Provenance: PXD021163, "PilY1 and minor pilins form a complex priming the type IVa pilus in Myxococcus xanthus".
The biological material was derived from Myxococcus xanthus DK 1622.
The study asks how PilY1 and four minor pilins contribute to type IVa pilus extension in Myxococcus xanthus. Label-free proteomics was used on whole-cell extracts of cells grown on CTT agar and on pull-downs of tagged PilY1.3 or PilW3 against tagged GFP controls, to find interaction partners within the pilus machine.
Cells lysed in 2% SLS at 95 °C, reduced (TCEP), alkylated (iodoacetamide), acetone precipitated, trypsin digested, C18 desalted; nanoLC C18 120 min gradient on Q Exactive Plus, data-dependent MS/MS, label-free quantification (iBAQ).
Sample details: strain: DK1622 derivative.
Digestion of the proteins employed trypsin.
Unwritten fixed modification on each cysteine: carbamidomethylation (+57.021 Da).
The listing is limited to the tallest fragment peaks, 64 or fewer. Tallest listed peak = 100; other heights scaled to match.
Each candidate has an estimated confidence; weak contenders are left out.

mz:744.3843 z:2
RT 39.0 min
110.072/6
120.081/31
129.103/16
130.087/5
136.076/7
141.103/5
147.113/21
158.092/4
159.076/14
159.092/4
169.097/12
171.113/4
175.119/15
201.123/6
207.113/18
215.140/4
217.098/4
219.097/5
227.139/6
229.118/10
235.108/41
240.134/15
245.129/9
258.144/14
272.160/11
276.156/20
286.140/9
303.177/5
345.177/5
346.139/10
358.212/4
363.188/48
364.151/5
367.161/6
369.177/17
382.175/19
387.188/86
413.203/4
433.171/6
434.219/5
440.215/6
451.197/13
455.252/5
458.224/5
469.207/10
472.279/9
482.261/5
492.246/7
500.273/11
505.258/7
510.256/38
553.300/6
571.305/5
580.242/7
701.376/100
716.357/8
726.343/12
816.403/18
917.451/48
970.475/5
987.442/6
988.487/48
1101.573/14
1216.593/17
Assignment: TGLDLATDPVAMQR
Confidence in the match: 45%
Lower-ranked matches: TGIDLATDPVAMQR, probability 45%
These differ only by I and L, which have the same mass.
Neutral mass: 1486.754 Da
Peak assignments for the first candidate: 701.38 -> y6 | 387.19 -> b4 | 988.49 -> y9 | 917.45 -> y8 | 816.40 -> y7 | 369.18 -> b4-H2O | 1216.59 -> y11 | 175.12 -> y1 | 1101.57 -> y10 | 159.08 -> b2 | 272.16 -> b3 | 500.27 -> b5 | 229.12 -> int. LD | 286.14 -> int. GLD | 472.28 -> a5 | 505.26 -> y4 | 201.12 -> int. LD-CO | 553.30 -> b6-H2O | 303.18 -> y2 | 571.31 -> b6 | 970.48 -> y9-H2O | 434.22 -> y3 | 482.26 -> b5-H2O | 171.11 -> int. GL | 413.20 -> int. TDPV | 158.09 -> y1-NH3